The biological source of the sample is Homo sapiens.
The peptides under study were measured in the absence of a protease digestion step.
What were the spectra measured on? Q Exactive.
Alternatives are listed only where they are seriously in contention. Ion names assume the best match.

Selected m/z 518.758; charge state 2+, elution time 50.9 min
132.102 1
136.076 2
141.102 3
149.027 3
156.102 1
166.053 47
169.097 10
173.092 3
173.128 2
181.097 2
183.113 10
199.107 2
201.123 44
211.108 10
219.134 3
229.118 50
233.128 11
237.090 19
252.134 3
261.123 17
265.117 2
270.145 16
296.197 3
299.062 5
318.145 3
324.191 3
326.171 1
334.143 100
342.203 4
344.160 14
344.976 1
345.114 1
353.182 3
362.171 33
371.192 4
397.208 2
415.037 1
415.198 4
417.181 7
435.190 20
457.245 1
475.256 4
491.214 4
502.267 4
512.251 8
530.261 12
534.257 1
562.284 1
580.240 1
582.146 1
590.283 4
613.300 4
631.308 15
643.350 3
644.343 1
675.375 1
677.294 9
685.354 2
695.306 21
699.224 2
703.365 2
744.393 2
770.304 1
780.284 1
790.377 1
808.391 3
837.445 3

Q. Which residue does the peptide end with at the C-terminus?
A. Methionine [M].

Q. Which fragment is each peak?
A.
166.05,y1+
237.09,y2+
334.14,y3+
435.19,y4+
695.31,y6+
808.39,y7+
229.12,b2+
342.20,b3+
703.37,b6+
173.09,y2-CH4SO+
270.15,y3-CH4SO+
371.19,y4-CH4SO+
417.18,y4-H2O+
534.26,y5-CH4SO+
580.24,y5-H2O+
631.31,y6-CH4SO+
677.29,y6-H2O+
744.39,y7-CH4SO+
790.38,y7-H2O+
211.11,b2-H2O+
324.19,b3-H2O+
685.35,b6-H2O+
201.12,a2+
675.38,a6+
141.10,internal PA-CO
169.10,internal PA
181.10,internal TP-H2O
199.11,internal TP
233.13,internal PY-CO
261.12,internal PY
265.12,internal YT
344.16,internal PYT-H2O
362.17,internal PYT
475.26,internal IPYT
530.26,internal PYTPA
136.08,imm(Y)

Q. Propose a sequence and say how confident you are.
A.
* EVIPYTPAM(ox) (99%)

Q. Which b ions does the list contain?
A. b2, b3 and b6.

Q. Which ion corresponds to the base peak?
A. Ion: y3+. m/z: 334.143. Corresponds to the last 3 residues (PAM), charge 1+.